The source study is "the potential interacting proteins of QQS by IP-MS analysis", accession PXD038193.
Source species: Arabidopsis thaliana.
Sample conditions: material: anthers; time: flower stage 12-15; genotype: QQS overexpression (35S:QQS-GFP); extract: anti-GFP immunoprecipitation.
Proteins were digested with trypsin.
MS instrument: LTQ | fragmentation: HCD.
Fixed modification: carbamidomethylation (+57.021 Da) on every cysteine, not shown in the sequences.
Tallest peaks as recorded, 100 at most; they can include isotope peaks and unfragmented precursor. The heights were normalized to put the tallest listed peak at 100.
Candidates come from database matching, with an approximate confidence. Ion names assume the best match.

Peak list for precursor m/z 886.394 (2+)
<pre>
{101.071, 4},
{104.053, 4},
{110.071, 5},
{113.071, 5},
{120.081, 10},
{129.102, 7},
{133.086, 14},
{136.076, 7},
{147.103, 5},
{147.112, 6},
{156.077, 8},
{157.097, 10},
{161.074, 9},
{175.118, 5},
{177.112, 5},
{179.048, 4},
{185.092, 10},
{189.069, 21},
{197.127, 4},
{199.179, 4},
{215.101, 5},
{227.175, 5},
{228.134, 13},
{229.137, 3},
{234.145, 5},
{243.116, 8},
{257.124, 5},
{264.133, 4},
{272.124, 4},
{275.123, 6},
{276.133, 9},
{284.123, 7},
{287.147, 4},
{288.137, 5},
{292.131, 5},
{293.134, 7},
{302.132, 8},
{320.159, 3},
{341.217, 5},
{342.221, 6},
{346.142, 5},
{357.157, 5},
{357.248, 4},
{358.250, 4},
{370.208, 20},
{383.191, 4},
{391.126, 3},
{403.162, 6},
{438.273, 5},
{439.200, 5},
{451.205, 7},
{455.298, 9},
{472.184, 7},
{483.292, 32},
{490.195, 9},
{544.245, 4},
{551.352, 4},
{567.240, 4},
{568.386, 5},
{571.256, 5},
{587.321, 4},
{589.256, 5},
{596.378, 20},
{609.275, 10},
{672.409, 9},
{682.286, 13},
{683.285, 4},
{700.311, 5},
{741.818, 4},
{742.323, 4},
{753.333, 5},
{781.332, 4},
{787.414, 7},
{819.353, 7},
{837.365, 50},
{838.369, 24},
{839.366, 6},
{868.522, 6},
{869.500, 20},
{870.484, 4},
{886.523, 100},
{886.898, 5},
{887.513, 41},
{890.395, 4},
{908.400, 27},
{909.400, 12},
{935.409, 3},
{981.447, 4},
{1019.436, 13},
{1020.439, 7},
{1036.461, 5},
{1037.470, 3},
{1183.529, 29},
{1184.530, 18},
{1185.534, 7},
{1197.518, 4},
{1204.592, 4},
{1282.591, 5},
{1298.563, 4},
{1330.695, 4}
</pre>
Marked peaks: 156.077 y1 +H, 293.134 y2 +H, 451.205 y4 +GT, 609.275 y6 +GT, 837.365 y8 +PM, 908.400 y9 +A, 1036.461 y10 +Q, 1183.529 y11 +F, 1282.591 y12 +V, 189.069 b2 +GM, 288.137 b3 +V, 403.162 b4 +D, 490.195 b5 +S, 589.256 b6 +V, 275.123 y2-H2O, 819.353 y8-H2O, 890.395 y9-H2O, 1019.436 y10-NH3, 472.184 b5-H2O, 571.256 b6-H2O, 161.074 a2, 284.123 int(VDS-H2O), 302.132 int(VDS), 346.142 int(MVD), 357.157 int(APMG), 101.071 immonium Q, 104.053 immonium M, 110.071 immonium H, 120.081 immonium F, 838.369 y8 13C, 839.366 y8 13C2, 909.400 y9 13C, 1020.439 y10-NH3 13C, 1037.470 y10 13C, 1184.530 y11 13C, 1185.534 y11 13C2
Proposed sequence: GMVDSVFQAPMGTGTHH, probability 99%
Formula: C75H114N22O24S2 | Calculated monoisotopic mass: 1770.7818 Da | Matched intensity: 40% | Measured neutral mass: 1770.773 Da